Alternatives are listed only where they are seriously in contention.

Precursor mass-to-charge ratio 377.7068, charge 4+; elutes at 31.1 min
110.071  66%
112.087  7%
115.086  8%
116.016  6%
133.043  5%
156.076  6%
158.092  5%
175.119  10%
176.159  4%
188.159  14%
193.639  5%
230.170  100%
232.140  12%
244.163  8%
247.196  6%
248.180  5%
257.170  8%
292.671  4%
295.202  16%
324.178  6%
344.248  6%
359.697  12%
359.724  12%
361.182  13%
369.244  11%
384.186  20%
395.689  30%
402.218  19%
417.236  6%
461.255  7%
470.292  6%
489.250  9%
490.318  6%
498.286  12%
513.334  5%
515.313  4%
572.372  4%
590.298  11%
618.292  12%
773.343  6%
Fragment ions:
- y3²⁺, 295.202
- y4²⁺, 359.724
- y5²⁺, 417.236
- b1²⁺, 193.639
- b2, 515.313
- b4²⁺, 395.689
- y3-NH3, 572.372
- b2-NH3, 498.286
- b4-NH3, 773.343
- R-NH3 immonium, 112.087
- C(cam) immonium, 133.043
- intact tag, 230.170
Proposed peptide: [+229.1629]-REC[+57.0215]DEGRK[+229.1629] - firm, 99%
Modifications: a TMT 6/10/11-plex tag on the N-terminus, carbamidomethylation on C3 and a TMT 6/10/11-plex tag on K8 | Elemental formula: C55[13C]8H108N18[15N]2O20S | Error: +0.2 ppm | Intensity explained: 40% | Source protein: Cullin-1 (CUL1, Q13616) | Order not shown by the fragments: G6-K8

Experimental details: The sample was prepared from Homo sapiens. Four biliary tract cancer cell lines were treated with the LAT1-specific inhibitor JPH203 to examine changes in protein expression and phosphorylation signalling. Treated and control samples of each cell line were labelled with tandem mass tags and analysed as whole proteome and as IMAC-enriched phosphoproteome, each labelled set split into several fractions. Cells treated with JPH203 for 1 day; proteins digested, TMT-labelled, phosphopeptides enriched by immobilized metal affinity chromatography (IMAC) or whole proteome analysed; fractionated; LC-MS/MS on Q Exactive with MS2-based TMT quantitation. Conditions of this sample: strain: KKU-213; material: biliary tract cancer cells; extract: whole proteome. Protease used: trypsin. These spectra were measured on Q Exactive.